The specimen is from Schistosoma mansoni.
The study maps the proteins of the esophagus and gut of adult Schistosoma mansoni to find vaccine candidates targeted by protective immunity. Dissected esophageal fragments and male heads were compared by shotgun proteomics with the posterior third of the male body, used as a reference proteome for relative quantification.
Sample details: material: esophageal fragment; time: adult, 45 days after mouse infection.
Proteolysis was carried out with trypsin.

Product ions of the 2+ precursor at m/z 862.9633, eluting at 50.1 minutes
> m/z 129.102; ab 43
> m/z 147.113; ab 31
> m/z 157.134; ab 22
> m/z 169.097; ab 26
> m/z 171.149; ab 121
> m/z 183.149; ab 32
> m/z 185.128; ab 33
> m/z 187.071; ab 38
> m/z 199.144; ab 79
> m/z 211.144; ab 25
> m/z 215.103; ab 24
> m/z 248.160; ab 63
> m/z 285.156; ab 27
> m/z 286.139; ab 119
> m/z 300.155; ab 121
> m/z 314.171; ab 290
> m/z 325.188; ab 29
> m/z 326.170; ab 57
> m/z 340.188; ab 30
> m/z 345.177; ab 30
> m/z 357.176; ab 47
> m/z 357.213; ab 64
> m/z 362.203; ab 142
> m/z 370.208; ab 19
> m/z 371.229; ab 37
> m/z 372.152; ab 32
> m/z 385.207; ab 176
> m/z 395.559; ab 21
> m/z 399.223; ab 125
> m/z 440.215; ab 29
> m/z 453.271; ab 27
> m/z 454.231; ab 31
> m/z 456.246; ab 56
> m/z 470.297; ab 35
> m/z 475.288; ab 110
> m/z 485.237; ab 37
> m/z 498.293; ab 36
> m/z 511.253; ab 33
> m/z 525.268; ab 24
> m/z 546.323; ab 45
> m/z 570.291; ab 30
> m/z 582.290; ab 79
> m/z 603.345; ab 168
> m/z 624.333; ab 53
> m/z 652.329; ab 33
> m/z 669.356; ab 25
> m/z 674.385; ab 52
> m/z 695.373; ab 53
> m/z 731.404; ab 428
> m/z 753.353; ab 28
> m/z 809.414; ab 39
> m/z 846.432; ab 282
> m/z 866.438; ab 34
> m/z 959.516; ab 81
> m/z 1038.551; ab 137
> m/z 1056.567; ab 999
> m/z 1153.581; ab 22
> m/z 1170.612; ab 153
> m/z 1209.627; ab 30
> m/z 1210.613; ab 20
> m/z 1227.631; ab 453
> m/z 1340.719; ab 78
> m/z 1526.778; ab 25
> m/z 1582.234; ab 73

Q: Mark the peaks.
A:
m/z 147.113: y1
m/z 248.160: y2
m/z 362.203: y3
m/z 475.288: y4
m/z 546.323: y5
m/z 603.345: y6
m/z 674.385: y7
m/z 731.404: y8
m/z 846.432: y9
m/z 959.516: y10
m/z 1056.567: y11
m/z 1170.612: y12
m/z 1227.631: y13
m/z 1340.719: y14
m/z 1526.778: y16
m/z 199.144: b2
m/z 314.171: b3
m/z 385.207: b4
m/z 498.293: b5
m/z 669.356: b7
m/z 129.102: y1-H2O
m/z 345.177: y3-NH3
m/z 1038.551: y11-H2O
m/z 1153.581: y12-NH3
m/z 1209.627: y13-H2O
m/z 1210.613: y13-NH3
m/z 652.329: b7-NH3
m/z 171.149: a2
m/z 357.213: a4
m/z 470.297: a5
m/z 157.134: internal AL-CO
m/z 183.149: internal PI-CO
m/z 185.128: internal AL
m/z 187.071: internal DA
m/z 211.144: internal PI
m/z 215.103: internal VD
m/z 285.156: internal LGN
m/z 286.139: internal VDA
m/z 300.155: internal DAL
m/z 325.188: internal NPI
m/z 326.170: internal PID
m/z 357.176: internal DALG
m/z 399.223: internal VDAL
m/z 440.215: internal NPID
m/z 454.231: internal PIDGA
m/z 511.253: internal PIDGAG

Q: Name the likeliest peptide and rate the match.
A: VVDALGNPIDGAGAINTK - 99%

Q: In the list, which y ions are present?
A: y1, y2, y3, y4, y5, y6, y7, y8, y9, y10, y11, y12, y13, y14 and y16.

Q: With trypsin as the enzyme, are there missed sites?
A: Count: 0.